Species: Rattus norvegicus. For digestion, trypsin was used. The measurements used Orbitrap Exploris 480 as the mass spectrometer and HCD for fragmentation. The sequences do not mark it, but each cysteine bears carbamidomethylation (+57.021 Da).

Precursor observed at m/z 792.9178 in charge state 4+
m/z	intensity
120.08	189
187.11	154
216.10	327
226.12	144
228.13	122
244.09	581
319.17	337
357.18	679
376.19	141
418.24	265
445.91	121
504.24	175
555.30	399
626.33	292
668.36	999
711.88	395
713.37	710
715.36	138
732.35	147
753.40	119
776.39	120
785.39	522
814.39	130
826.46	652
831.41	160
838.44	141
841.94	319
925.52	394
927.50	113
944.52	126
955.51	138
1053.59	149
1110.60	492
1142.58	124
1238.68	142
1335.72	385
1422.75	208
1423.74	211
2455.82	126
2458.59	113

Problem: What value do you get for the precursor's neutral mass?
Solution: The neutral mass is 3167.642 Da, from (m/z − 1.00728) × 4.

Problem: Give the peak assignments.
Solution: 319.17 is y3; 418.24 is y4; 555.30 is y5; 626.33 is y6; 713.37 is y7; 826.46 is y8; 925.52 is y9; 1053.59 is y10; 1110.60 is y11; 1238.68 is y12; 1335.72 is y13; 668.36 is y13 2+; 445.91 is y13 3+; 1422.75 is y14; 711.88 is y14 2+; 785.39 is y15 2+; 841.94 is y16 2+; 955.51 is y18 2+; 244.09 is b2; 357.18 is b3; 504.24 is b4; 732.35 is b6; 831.41 is b7; 944.52 is b8; 776.39 is y15-H2O 2+; 814.39 is b7-NH3; 927.50 is b8-NH3; 1142.58 is b10-H2O; 216.10 is a2; 187.11 is internal SV; 226.12 is internal PQ; 228.13 is internal NL; 376.19 is internal FLD; 120.08 is F immonium

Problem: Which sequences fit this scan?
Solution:
  NELFLDVLESVNLLM[+15.9949]SPQGQVLSAHVSGR, 99%